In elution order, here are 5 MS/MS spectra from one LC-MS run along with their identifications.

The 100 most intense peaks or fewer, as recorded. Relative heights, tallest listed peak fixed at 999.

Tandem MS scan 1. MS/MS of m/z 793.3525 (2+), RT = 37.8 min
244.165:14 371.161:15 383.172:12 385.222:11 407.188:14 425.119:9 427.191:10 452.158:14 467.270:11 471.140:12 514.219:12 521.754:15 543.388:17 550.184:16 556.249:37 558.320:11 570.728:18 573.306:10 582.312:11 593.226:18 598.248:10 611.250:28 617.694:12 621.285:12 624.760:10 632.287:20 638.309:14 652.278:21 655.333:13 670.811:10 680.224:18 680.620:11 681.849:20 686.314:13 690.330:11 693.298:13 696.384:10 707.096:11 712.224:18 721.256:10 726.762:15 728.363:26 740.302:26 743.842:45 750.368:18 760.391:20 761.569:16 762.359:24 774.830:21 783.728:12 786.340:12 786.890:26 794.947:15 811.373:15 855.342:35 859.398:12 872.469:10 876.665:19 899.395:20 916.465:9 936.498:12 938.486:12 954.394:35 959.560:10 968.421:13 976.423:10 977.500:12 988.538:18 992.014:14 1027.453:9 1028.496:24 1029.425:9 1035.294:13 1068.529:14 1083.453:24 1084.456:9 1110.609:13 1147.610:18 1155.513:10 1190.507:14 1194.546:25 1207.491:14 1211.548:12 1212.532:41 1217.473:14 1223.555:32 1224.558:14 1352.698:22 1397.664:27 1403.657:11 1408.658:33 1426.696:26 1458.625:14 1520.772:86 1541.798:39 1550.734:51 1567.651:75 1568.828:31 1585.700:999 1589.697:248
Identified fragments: 855.342 y7; 1083.453 y9 +EV; 1211.548 y10 +K; 1084.456 y9 isotope
Hits:
#1 NM[Oxidation]IKEVDEDFDSK [high]
Modified residues: oxidation on M2; Protein: EF-hand domain-containing protein D2 (EFHD2, Q96C19); Neutral mass: 1584.690 Da; Order taken from the database: N1-I3, E5-V6, D7-K13

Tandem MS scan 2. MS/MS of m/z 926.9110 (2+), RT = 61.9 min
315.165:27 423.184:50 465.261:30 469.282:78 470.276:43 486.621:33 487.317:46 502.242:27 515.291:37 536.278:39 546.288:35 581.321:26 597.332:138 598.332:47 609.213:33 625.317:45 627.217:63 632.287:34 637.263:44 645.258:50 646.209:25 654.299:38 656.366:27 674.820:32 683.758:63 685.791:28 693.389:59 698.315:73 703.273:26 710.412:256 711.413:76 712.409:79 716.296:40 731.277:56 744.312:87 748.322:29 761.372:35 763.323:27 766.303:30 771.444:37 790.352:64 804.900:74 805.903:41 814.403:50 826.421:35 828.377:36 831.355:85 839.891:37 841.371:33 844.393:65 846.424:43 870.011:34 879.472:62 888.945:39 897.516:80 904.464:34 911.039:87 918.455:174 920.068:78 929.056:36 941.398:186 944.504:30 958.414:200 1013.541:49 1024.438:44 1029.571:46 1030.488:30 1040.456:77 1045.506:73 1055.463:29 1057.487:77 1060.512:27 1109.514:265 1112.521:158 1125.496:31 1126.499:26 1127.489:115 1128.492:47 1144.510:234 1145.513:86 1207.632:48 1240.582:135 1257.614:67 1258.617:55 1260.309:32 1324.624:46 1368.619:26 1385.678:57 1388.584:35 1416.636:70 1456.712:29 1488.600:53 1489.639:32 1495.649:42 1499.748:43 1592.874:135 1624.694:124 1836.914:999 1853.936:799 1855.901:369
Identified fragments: 423.184 y3 +EM[Oxidation]K; 536.278 y4 +L; 1109.514 y9; 1495.649 y13; 748.322 y13^2; 1624.694 y14 +E; 744.312 b7; 841.371 b8 +P; 627.217 b6-18
Hits:
#1 EVEGDDVPESIM[Oxidation]LEM[Oxidation]K [high]
Modified residues: oxidation on M12 and oxidation on M15; Protein: Heterogeneous nuclear ribonucleoprotein U-like protein 2 (HNRNPUL2, Q1KMD3); Neutral mass: 1851.807 Da; Order taken from the database: E1-V2, G4-V7, E9-M12, E14-K16

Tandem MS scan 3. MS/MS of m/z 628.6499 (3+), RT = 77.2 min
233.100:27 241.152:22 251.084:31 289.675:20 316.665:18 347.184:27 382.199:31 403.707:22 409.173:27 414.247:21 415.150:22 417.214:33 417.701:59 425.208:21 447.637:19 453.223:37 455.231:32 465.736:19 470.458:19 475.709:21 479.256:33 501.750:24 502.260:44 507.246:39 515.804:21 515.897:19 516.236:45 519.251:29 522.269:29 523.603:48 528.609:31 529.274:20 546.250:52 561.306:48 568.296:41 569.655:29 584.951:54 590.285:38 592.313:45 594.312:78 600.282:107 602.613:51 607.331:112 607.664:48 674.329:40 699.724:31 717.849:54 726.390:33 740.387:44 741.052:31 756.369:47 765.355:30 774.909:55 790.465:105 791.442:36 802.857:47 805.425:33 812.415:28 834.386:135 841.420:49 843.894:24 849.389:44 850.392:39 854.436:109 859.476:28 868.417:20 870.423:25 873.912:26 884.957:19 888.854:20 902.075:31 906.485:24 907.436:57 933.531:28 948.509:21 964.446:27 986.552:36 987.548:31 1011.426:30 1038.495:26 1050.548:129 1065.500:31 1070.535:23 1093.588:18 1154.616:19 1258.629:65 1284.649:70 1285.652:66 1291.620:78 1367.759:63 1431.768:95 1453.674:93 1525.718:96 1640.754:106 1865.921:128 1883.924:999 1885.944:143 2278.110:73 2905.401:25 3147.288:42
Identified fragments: 854.436 y7; 1050.548 y9 +PV; 594.312 y10^2 +H; 1284.649 y11 +P; 1431.768 y12 +F; 523.603 y13^3 +H; 884.957 y15^2 +SL; 600.282 b5; 834.386 b7 +PH; 417.701 b7^2; 1453.674 b12; 1883.924 precursor; 1285.652 y11 isotope
Hits:
#1 DSLHFPHPVM[Oxidation]IYANVK [high]
Modified residues: oxidation on M10; Protein: Calcium-activated chloride channel regulator 2 (CLCA2, Q9UQC9); Neutral mass: 1882.928 Da; Order taken from the database: S2-L3, P8-V9, M10-Y12, A13-K16

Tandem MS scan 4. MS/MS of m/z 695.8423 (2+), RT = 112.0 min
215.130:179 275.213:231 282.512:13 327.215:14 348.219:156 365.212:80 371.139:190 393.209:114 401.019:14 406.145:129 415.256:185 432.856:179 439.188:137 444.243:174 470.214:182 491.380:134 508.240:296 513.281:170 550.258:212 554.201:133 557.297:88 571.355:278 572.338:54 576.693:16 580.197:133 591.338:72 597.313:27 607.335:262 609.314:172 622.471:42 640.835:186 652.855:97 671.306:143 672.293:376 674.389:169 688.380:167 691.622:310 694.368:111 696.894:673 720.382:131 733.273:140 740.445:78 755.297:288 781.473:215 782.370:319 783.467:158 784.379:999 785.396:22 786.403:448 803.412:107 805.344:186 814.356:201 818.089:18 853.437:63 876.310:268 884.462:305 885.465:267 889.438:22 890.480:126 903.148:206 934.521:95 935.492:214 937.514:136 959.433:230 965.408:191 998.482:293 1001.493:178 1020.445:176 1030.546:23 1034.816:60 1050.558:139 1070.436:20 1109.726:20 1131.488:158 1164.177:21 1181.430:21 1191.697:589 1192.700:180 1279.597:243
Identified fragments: 671.306 y5; 784.379 y6 +L; 393.209 b4; 508.240 b5 +D; 720.382 b7 +VL; 998.482 b9 +YD; 444.243 y4-64
Hits:
#1 [Gln->pyro-Glu]-QPALDVLYDVM[Oxidation]K [high]
Modified residues: cyclisation to pyroglutamate on the N-terminus and oxidation on M11; Protein: Eukaryotic translation initiation factor 3 subunit A (EIF3A, Q14152); Neutral mass: 1389.670 Da; Order taken from the database: Q1-L4, Y8-D9, V10-K12

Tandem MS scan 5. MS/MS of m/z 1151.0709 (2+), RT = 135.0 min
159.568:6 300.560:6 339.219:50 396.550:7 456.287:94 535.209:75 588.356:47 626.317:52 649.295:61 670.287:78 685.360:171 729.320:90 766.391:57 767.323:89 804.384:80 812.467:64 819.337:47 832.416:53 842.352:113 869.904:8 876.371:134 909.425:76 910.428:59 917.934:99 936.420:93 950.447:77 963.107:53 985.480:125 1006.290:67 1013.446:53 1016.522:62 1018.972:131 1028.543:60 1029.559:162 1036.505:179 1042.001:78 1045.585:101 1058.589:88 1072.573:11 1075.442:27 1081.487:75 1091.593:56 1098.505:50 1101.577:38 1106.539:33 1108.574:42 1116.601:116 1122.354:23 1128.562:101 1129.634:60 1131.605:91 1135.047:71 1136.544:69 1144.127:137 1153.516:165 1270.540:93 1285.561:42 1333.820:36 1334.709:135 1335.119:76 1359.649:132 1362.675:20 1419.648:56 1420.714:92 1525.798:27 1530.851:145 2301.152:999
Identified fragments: 766.391 y7; 685.360 b6; 832.416 b7 +F; 1016.522 b9 +AI; 1420.714 b13
Hits:
#1 VDKNDIFAIGSLM[Oxidation]DDYLGLVS [high]
Modified residues: oxidation on M13; Protein: DNA-directed RNA polymerase II subunit RPB7 (POLR2G, P62487); Neutral mass: 2300.127 Da; Order taken from the database: V1-I6, A8-I9, G10-M13, D15-S21

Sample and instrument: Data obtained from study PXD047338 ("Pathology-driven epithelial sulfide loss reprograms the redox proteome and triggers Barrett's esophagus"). The biological material was derived from Homo sapiens. Sample details: material: esophageal biopsy. The proteins underwent trypsin digestion. Analysis was carried out on timsTOF Pro 2.